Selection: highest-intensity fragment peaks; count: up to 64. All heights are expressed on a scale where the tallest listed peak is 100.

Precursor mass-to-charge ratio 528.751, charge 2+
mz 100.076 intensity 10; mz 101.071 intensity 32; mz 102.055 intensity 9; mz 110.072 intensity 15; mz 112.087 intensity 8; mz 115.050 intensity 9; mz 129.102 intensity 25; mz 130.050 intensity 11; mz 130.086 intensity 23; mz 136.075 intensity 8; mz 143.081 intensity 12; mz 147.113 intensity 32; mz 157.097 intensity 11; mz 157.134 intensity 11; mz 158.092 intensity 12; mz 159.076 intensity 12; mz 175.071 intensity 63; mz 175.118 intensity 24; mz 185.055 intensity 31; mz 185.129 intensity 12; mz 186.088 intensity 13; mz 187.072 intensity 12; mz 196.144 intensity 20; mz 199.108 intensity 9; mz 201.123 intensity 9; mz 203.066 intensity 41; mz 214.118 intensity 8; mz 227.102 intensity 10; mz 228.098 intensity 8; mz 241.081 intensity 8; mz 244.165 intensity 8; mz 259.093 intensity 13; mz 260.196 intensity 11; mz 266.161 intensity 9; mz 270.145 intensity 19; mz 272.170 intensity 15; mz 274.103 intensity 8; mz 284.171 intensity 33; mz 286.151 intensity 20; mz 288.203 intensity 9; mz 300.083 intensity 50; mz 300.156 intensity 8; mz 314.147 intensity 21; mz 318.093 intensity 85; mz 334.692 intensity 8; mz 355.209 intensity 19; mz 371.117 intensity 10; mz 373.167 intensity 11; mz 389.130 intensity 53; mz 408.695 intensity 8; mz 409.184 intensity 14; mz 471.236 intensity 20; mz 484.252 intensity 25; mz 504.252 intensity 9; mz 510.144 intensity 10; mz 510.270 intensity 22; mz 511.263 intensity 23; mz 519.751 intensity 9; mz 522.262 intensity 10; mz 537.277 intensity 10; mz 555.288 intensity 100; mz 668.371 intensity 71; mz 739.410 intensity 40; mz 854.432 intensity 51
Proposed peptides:
1. DSDALAEAHK, 99%
Calculated mass: 1055.4884 Da
Explained intensity: 68%
Bonds covered: 9 of 9
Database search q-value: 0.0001
Annotated peaks:
- 102.06: imm. E
- 110.07: imm. H
- 129.10: y1-H2O
- 130.09: y1-NH3
- 147.11: y1
- 157.13: int AL-CO
- 159.08: int DA-CO
- 175.07: a2
- 185.06: b2-H2O
- 185.13: int AL
- 187.07: int DA
- 203.07: b2
- 266.16: y2-H2O
- 274.10: int SDA
- 284.17: y2
- 300.08: b3-H2O
- 300.16: int DAL
- 318.09: b3
- 334.69: y6 2+
- 355.21: y3
- 371.12: b4-H2O
- 389.13: b4
- 409.18: int AEAH
- 471.24: y9 2+
- 484.25: y4
- 519.75: prec-H2O 2+
- 537.28: y5-H2O
- 555.29: y5
- 668.37: y6
- 739.41: y7
- 854.43: y8

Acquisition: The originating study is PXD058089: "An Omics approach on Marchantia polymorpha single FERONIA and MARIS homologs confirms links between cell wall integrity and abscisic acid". In terms of species, the sample is from Marchantia polymorpha. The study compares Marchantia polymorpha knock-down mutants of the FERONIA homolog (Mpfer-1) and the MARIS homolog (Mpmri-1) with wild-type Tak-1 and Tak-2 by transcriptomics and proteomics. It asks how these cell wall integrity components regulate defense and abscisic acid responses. Sample details: run type: fraction series; material: thallus with rhizoids; pooled conditions: Tak-1, Tak-2, Mpfer-1, Mpmri-1; extract: strong cation exchange fractionation; fraction: SCX fraction 5. Cleaved with trypsin. The mass spectrometer used was Q Exactive Plus, with HCD as the fragmentation method.